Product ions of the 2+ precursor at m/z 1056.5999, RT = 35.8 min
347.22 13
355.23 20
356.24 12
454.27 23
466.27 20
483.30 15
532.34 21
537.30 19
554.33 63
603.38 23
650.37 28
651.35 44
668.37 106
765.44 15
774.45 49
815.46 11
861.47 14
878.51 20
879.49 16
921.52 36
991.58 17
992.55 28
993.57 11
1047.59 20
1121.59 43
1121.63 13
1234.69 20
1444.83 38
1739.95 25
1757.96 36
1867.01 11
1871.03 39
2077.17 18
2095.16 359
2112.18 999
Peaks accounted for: 2112.18 is p+, 668.37 is b6+, 554.33 is b5+, 774.45 is y7+, 651.35 is b6-NH3+, 1121.59 is y10+, 1871.03 is y17+, 1444.83 is y13+, 921.52 is y8+, 1757.96 is y16+, 992.55 is y9+, 650.37 is b6-H2O+, 1739.95 is y16-H2O+, 603.38 is y5+, 532.34 is y4+, 1047.59 is p-H2O++, 878.51 is b8+, 1234.69 is y11+, 355.23 is b3+, 466.27 is b4-NH3+, 537.30 is b5-NH3+, 991.58 is b9+, 879.49 is y16++, 483.30 is b4+, 765.44 is b7+, 861.47 is b8-NH3+, 347.22 is y3+, 815.46 is y15++, 1867.01 is b17+
Candidate peptides: {"QLLQANPILEAFGNAK(cam)TVK": "probable, 90%"}
Modified residues: carbamidomethylation on K16
Elemental formula: C95H158N26O28
Precursor mass error: +5.4 ppm
Share of listed intensity explained: 81%
Bond coverage: 15 of 18
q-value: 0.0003
Order not shown by the fragments: Q1-L2, G13-N14, V18-K19

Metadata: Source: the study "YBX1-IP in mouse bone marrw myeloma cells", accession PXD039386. Biological source: Mus musculus. Sample details: material: bone marrow myeloma cells; treatment: immunoprecipitation with anti-YBX1 antibody; extract: YBX1 immunoprecipitate, in-gel trypsin digest. Proteins were digested with trypsin. Which instrument and fragmentation? Q Exactive HF and CID.